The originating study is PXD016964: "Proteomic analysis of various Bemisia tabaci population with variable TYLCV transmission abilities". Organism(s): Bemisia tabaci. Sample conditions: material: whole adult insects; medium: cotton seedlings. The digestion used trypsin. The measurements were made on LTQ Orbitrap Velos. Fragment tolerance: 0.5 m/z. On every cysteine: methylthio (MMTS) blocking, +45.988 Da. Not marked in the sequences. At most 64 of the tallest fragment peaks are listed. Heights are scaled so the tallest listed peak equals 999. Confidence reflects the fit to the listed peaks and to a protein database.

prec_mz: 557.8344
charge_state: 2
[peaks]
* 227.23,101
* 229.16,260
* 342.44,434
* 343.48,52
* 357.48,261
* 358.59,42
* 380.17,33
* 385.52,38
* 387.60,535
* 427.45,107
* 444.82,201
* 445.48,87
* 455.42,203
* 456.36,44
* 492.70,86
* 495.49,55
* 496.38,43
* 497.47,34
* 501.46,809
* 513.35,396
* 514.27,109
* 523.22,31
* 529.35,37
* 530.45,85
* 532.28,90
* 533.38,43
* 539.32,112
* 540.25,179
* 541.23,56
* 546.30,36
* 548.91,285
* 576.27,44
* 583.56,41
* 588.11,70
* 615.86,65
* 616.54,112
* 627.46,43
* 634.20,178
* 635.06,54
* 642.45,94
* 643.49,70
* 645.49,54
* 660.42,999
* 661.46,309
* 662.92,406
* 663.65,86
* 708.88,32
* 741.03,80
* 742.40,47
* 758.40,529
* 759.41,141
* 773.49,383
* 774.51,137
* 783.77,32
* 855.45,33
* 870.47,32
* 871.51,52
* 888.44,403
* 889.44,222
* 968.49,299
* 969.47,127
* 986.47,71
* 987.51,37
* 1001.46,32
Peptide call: (ac)-ALDLFRPLK
Match confidence: almost certain
Modified residues: acetylation on the N-terminus; Elemental formula: C53H87N13O13; Monoisotopic mass: 1113.6546 Da; Precursor mass error: -0.3 ppm; Cleavages seen: 8 of 8; From protein: NADH dehydrogenase [ubiquinone] 1 alpha subcomplex subunit 12 (BEMITA_LOCUS13221, A0A9P0AN83); Protein positions: 2-10; Species: Bemisia tabaci; Precursor neutral mass: 1113.654 Da; Order not fixed by the main ion series: none
Ion assignments: b2 227.23, b3 342.44, y3 357.48, y3 M+1 358.59, y6(2+) 387.60, y7(2+) 444.82, b4 455.42, b4 M+1 456.36, y8(2+) 501.46, y4 513.35, y4 M+1 514.27, prec-H2O(2+) 548.91, y5 660.42, y5 M+1 661.46, b6 758.40, b6 M+1 759.41, y6 773.49, y6 M+1 774.51, b7 855.45, y7-H2O 870.47, y7-NH3 871.51, y7 888.44, y7 M+1 889.44, b8 968.49, b8 M+1 969.47, y8 1001.46